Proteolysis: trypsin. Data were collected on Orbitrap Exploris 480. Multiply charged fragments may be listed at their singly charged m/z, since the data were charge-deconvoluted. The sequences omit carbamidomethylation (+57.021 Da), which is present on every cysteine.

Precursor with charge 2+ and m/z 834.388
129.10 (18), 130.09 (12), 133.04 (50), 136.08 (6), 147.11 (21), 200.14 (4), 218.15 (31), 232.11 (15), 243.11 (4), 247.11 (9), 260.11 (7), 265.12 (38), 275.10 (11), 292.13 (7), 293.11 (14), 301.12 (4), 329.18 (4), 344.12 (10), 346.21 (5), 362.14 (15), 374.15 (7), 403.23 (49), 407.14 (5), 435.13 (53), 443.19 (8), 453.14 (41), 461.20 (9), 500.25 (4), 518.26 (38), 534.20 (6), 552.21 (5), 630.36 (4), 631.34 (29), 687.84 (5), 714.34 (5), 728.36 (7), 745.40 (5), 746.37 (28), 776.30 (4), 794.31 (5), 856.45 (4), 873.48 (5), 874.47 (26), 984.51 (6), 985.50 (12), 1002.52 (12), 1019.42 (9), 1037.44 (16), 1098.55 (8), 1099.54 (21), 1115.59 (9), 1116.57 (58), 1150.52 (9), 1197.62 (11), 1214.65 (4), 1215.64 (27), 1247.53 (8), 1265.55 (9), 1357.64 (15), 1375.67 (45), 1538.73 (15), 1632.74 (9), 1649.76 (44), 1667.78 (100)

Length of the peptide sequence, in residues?
14 residues.

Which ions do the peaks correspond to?
147.11,y1 +K
218.15,y2 +A
346.21,y3 +Q
403.23,y4 +G
518.26,y5 +N(+0.98)
631.34,y6 +L
746.37,y7 +D
874.47,y8 +K
1002.52,y9 +Q
1116.57,y10 +N
1215.64,y11 +V
1375.67,y12 +C
1538.73,y13 +Y
293.11,b2 +EY
453.14,b3 +C
552.21,b4 +V
794.31,b6 +NQ
1037.44,b8 +KD
1150.52,b9 +L
1265.55,b10 +N(+0.98)
129.10,y1-H2O
130.09,y1-NH3
200.14,y2-H2O
329.18,y3-NH3
728.36,y7-H2O
856.45,y8-H2O
984.51,y9-H2O
985.50,y9-NH3
1098.55,y10-H2O
1099.54,y10-NH3
1197.62,y11-H2O
275.10,b2-H2O
435.13,b3-H2O
534.20,b4-H2O
776.30,b6-H2O
1019.42,b8-H2O
1247.53,b10-H2O
265.12,a2
1667.78,prec
232.11,int. CV-CO
243.11,int. NQ
260.11,int. CV
301.12,int. N(+0.98)GQ
374.15,int. CVN
133.04,imm C(cam)
136.08,imm Y

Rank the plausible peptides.
EYCVNQKDLN(+0.98)GQAK (confidence 99%)

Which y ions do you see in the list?
y1, y2, y3, y4, y5, y6, y7, y8, y9, y10, y11, y12 and y13.